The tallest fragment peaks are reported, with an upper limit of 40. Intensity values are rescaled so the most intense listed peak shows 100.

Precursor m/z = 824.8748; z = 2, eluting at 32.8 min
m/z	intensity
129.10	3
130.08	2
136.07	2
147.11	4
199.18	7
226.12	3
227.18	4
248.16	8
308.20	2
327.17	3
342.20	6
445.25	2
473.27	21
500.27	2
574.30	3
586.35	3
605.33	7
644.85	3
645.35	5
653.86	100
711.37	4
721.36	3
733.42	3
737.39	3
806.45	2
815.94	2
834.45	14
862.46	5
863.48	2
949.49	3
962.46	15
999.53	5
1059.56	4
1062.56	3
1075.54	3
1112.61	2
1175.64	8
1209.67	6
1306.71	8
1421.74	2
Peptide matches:
  YGCSYLPMDETLTR (confidence 60%)
Observed mass: 1647.735 Da
Peak annotations: 962.46 = y8; 1075.54 = y9; 473.27 = y4-NH3; 136.07 = imm Y
Probable co-eluting peptide: LLDPPLHEFLPQTK, charge 2, m/z 824.46; its peaks: 147.11 = y1; 227.18 = b2; 248.16 = y2; 342.20 = b3; 586.35 = y5; 733.42 = y6; 862.46 = y7; 999.53 = y8; 1062.56 = b9; 1112.61 = y9; 1175.64 = b10; 1209.67 = y10; 1306.71 = y11; 1421.74 = y12

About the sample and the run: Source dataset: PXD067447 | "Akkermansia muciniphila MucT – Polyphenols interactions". Sample from Akkermansia muciniphila ATCC BAA-835. enzyme=trypsin. Acquisition: HCD on Orbitrap Exploris 480.